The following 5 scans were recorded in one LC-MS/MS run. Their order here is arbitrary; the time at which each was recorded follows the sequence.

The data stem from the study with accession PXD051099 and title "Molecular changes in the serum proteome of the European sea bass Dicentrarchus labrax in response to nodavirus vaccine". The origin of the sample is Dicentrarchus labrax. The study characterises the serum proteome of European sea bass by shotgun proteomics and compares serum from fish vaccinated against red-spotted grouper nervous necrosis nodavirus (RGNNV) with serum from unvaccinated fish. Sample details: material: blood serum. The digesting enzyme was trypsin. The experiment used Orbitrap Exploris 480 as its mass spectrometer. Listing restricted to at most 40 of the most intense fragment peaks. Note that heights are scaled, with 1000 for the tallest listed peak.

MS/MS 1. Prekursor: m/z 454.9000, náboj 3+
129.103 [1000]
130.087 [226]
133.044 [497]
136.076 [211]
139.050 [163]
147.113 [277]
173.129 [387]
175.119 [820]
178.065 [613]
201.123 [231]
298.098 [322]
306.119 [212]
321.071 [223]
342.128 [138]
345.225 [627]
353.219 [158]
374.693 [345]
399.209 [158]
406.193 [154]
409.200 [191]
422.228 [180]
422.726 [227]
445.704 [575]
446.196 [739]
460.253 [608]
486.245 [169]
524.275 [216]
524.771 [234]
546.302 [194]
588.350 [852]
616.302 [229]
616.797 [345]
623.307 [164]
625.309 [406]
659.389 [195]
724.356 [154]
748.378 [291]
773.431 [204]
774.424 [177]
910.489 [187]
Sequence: LSN[Deamidated]HHNLNKER (prob. 95%)
Annotated peaks:
129.103 [1000] = ?
130.087 [226] = ?
133.044 [497] = ?
136.076 [211] = ?
139.050 [163] = ?
147.113 [277] = ?
173.129 [387] = a2
175.119 [820] = y1
178.065 [613] = ?
201.123 [231] = b2
298.098 [322] = ?
306.119 [212] = ?
321.071 [223] = ?
342.128 [138] = ?
345.225 [627] = ?
353.219 [158] = ?
374.693 [345] = ?
399.209 [158] = ?
406.193 [154] = ?
409.200 [191] = b7++
422.228 [180] = ?
422.726 [227] = ?
445.704 [575] = ?
446.196 [739] = ?
460.253 [608] = ?
486.245 [169] = ?
524.275 [216] = y8++
524.771 [234] = ?
546.302 [194] = y4
588.350 [852] = ?
616.302 [229] = y10-H2O++
616.797 [345] = y10-NH3++
623.307 [164] = ?
625.309 [406] = y10++
659.389 [195] = y5
724.356 [154] = ?
748.378 [291] = ?
773.431 [204] = y6
774.424 [177] = ?
910.489 [187] = y7
tR = 13.1 min

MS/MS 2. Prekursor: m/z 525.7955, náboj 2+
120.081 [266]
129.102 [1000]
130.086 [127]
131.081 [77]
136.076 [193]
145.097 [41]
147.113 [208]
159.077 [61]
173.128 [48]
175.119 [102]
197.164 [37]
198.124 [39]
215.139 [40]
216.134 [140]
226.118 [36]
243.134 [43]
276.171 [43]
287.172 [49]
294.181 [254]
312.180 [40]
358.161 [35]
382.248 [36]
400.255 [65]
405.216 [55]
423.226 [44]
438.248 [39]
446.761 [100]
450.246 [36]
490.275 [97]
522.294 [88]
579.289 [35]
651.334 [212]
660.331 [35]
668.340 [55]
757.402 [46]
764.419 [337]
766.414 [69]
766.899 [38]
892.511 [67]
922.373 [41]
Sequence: ASKIEVEFK (prob. 99%)
Annotated peaks:
120.081 [266] = imm. F
129.102 [1000] = y1-H2O
130.086 [127] = y1-NH3
131.081 [77] = a2
136.076 [193] = ?
145.097 [41] = ?
147.113 [208] = y1
159.077 [61] = b2
173.128 [48] = ?
175.119 [102] = ?
197.164 [37] = ?
198.124 [39] = int(SK-H2O)
215.139 [40] = int(IE-CO)
216.134 [140] = int(SK)
226.118 [36] = ?
243.134 [43] = int(IE)
276.171 [43] = y2-H2O
287.172 [49] = b3
294.181 [254] = y2
312.180 [40] = ?
358.161 [35] = int(EVE)
382.248 [36] = b4-H2O
400.255 [65] = b4
405.216 [55] = y3-H2O
423.226 [44] = y3
438.248 [39] = y7-NH3++
446.761 [100] = y7++
450.246 [36] = ?
490.275 [97] = y8++
522.294 [88] = y4
579.289 [35] = ?
651.334 [212] = y5
660.331 [35] = ?
668.340 [55] = ?
757.402 [46] = b7
764.419 [337] = y6
766.414 [69] = ?
766.899 [38] = ?
892.511 [67] = y7
922.373 [41] = ?
tR = 47.6 min

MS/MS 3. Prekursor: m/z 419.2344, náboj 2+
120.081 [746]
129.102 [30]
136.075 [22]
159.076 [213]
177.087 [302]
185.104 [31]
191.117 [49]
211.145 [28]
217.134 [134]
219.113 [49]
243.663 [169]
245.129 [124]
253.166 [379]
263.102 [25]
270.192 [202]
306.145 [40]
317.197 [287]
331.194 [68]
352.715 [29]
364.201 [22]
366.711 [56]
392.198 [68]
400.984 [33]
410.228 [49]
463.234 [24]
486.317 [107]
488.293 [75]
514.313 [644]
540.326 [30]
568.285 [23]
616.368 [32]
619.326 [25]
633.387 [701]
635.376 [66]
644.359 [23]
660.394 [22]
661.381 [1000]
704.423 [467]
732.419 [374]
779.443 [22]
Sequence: IRPFFAS (prob. 90%)
Annotated peaks:
120.081 [746] = imm. F
129.102 [30] = ?
136.075 [22] = ?
159.076 [213] = y2-H2O
177.087 [302] = y2
185.104 [31] = ?
191.117 [49] = int(FA-CO)
211.145 [28] = ?
217.134 [134] = int(PF-CO)
219.113 [49] = int(FA)
243.663 [169] = ?
245.129 [124] = int(PF)
253.166 [379] = b2-NH3
263.102 [25] = ?
270.192 [202] = b2
306.145 [40] = y3-H2O
317.197 [287] = ?
331.194 [68] = b5++
352.715 [29] = ?
364.201 [22] = ?
366.711 [56] = b6++
392.198 [68] = int(PFF)
400.984 [33] = ?
410.228 [49] = p-H2O++
463.234 [24] = int(PFFA)
486.317 [107] = a4
488.293 [75] = ?
514.313 [644] = b4
540.326 [30] = ?
568.285 [23] = ?
616.368 [32] = ?
619.326 [25] = ?
633.387 [701] = a5
635.376 [66] = ?
644.359 [23] = b5-NH3
660.394 [22] = ?
661.381 [1000] = b5
704.423 [467] = a6
732.419 [374] = b6
779.443 [22] = ?
tR = 53.6 min

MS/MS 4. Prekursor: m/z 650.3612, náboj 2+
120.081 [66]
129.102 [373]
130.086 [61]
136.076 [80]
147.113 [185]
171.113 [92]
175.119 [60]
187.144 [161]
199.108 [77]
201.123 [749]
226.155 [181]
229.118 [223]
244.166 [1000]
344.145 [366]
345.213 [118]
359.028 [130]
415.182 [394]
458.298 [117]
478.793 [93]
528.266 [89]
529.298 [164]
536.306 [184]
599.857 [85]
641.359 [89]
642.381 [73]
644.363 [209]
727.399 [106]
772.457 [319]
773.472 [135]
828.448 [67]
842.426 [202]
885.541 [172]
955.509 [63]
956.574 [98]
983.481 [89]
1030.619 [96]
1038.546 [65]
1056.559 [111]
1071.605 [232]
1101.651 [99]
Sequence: DIDALKADITPK (prob. 99%)
Annotated peaks:
120.081 [66] = ?
129.102 [373] = y1-H2O
130.086 [61] = y1-NH3
136.076 [80] = ?
147.113 [185] = y1
171.113 [92] = int(TP-CO)
175.119 [60] = ?
187.144 [161] = ?
199.108 [77] = int(TP)
201.123 [749] = a2
226.155 [181] = y2-H2O
229.118 [223] = b2
244.166 [1000] = y2
344.145 [366] = b3
345.213 [118] = y3
359.028 [130] = ?
415.182 [394] = b4
458.298 [117] = y4
478.793 [93] = y9++
528.266 [89] = b5
529.298 [164] = ?
536.306 [184] = y10++
599.857 [85] = ?
641.359 [89] = p-H2O++
642.381 [73] = ?
644.363 [209] = y6
727.399 [106] = b7
772.457 [319] = y7
773.472 [135] = ?
828.448 [67] = ?
842.426 [202] = b8
885.541 [172] = y8
955.509 [63] = b9
956.574 [98] = y9
983.481 [89] = ?
1030.619 [96] = ?
1038.546 [65] = b10-H2O
1056.559 [111] = b10
1071.605 [232] = y10
1101.651 [99] = ?
tR = 71.2 min

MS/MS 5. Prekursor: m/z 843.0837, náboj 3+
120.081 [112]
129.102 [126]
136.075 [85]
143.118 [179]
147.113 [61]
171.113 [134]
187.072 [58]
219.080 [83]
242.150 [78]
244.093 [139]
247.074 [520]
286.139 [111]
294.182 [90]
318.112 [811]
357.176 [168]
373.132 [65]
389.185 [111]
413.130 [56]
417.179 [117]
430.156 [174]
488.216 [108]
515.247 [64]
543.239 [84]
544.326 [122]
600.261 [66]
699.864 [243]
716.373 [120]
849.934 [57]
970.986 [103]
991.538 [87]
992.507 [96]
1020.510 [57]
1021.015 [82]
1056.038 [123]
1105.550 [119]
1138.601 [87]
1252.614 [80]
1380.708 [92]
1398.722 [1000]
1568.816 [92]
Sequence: MDAVAVNEEGIPYFFKGDHLFK (prob. 99%)
Annotated peaks:
120.081 [112] = imm. F
129.102 [126] = y1-H2O
136.075 [85] = imm. Y
143.118 [179] = int(AV-CO)
147.113 [61] = y1
171.113 [134] = int(AV)
187.072 [58] = int(DA)
219.080 [83] = a2
242.150 [78] = int(AVA)
244.093 [139] = int(NE)
247.074 [520] = b2
286.139 [111] = int(DAV)
294.182 [90] = y2
318.112 [811] = b3
357.176 [168] = int(DAVA)
373.132 [65] = int(NEE)
389.185 [111] = a4
413.130 [56] = ?
417.179 [117] = b4
430.156 [174] = int(NEEG)
488.216 [108] = b5
515.247 [64] = ?
543.239 [84] = ?
544.326 [122] = y4
600.261 [66] = ?
699.864 [243] = y11++
716.373 [120] = y6
849.934 [57] = ?
970.986 [103] = y16++
991.538 [87] = y8
992.507 [96] = ?
1020.510 [57] = y17++
1021.015 [82] = y17++ iso1
1056.038 [123] = y18++
1105.550 [119] = y19++
1138.601 [87] = y9
1252.614 [80] = ?
1380.708 [92] = y11-H2O
1398.722 [1000] = y11
1568.816 [92] = y13
tR = 89.6 min